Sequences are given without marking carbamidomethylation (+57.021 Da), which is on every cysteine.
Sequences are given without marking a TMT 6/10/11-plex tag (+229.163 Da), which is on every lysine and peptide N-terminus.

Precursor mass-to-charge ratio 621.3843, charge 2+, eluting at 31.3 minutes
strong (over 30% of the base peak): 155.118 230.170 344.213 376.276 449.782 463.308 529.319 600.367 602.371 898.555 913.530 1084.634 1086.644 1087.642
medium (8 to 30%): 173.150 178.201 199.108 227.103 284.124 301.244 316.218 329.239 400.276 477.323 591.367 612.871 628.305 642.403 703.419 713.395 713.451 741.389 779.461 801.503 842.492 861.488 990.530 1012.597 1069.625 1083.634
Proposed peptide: VAELHSK
Confidence: near certain, 99%
Chemical formula: C50[13C]8H98N12[15N]2O15 | Calculated monoisotopic mass: 1240.7545 Da | Intensity explained: 37% | Observed mass: 1240.754 Da
Explained peaks: 376.276 y1 | 463.308 y2 | 600.367 y3 | 713.451 y4 | 842.492 y5 | 913.530 y6 | 329.239 b1 | 400.276 b2 | 529.319 b3 | 642.403 b4 | 779.461 b5 | 301.244 a1 | 612.871 precursor-17^2 | 230.170 intact tag

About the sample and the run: The sample was obtained from Mus musculus. Experimental condition: run type: fraction series; material: liver; genotype: Hlcs floxed; time: 24 h fasted; tmt mix: eGFP-injected control and iCre-injected Hlcs liver knockout; fraction: 5. Digestion was done with trypsin. Instrument = Orbitrap Fusion Lumos; fragmentation = HCD.